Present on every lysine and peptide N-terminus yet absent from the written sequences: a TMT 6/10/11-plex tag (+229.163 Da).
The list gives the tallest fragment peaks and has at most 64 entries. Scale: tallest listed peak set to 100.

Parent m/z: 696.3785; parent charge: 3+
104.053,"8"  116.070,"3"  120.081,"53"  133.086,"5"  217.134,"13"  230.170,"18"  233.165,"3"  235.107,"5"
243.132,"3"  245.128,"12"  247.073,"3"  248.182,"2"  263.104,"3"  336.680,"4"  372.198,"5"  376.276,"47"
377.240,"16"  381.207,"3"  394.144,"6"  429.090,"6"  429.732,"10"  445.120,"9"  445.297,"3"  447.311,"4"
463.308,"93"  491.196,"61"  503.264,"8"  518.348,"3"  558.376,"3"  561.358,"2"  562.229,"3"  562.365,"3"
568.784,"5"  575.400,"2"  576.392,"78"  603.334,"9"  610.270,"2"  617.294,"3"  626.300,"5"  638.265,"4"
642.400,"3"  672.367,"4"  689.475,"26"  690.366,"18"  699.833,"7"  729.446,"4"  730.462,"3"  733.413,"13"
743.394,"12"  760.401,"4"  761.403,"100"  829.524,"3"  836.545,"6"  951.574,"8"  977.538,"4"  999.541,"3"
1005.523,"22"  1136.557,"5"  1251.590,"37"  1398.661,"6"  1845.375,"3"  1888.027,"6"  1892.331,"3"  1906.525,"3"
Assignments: 376.276 -> y1+, 463.308 -> y2+, 576.392 -> y3+, 689.475 -> y4+, 836.545 -> y5+, 951.574 -> y6+, 377.240 -> b1+, 603.334 -> b3+, 690.366 -> b4+, 761.403 -> b5+, 1005.523 -> b7+, 1136.557 -> b8+, 1251.590 -> b9+, 1398.661 -> b10+, 445.297 -> y2-H2O+, 558.376 -> y3-H2O+, 743.394 -> b5-H2O+, 733.413 -> a5+, 217.134 -> int(PF-CO), 235.107 -> int(DF-CO), 245.128 -> int(PF), 247.073 -> int(MD), 263.104 -> int(DF), 394.144 -> int(FMD), 491.196 -> int(PFMD), 638.265 -> int(PFMDF), 104.053 -> immonium M, 120.081 -> immonium F, 230.170 -> intact tag
Hits: {"FPESAPFMDFLLSK": "good"}
Calculated monoisotopic mass: 2086.1215 Da
Mass error: -3.7 ppm
Order not shown by the fragments: P2-E3, P6-F7

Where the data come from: Proteolysis: trypsin. Peptides were fragmented with HCD.